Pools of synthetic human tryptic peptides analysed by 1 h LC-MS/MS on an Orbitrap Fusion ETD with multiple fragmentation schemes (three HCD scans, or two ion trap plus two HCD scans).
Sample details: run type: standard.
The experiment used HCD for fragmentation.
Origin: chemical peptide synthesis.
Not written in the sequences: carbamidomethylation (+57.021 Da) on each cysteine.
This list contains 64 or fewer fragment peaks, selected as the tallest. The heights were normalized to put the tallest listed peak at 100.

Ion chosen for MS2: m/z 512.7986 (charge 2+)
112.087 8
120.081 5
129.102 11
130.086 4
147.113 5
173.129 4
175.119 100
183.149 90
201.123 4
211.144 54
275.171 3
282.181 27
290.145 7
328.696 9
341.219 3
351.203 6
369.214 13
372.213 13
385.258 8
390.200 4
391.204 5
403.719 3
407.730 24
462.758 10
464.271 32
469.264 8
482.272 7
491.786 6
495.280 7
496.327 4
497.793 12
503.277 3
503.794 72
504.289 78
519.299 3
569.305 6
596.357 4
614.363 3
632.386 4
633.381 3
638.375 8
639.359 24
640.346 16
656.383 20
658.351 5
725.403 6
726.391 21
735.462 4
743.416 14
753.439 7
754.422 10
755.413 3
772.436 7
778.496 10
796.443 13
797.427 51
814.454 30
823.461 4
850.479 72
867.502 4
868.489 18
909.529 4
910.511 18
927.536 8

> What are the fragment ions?
- 175.119: y1 +R
- 290.145: y2 +D
- 656.383: y5 +PIR
- 328.696: y5(2+)
- 743.416: y6 +S
- 372.213: y6(2+)
- 814.454: y7 +A
- 407.730: y7(2+)
- 927.536: y8 +L
- 464.271: y8(2+)
- 211.144: b2 +PL
- 282.181: b3 +A
- 369.214: b4 +S
- 850.479: b8
- 638.375: y5-H2O
- 639.359: y5-NH3
- 725.403: y6-H2O
- 726.391: y6-NH3
- 796.443: y7-H2O
- 797.427: y7-NH3
- 909.529: y8-H2O
- 910.511: y8-NH3
- 351.203: b4-H2O
- 183.149: a2
- 341.219: a4
- 503.794: p-H2O(2+)
- 504.289: p-NH3(2+)
- 482.272: int(PIRD)
- 112.087: immonium R-NH3

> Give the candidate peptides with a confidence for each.
  PLASPIRDR - 0.99

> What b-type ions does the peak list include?
b2, b3, b4 and b8.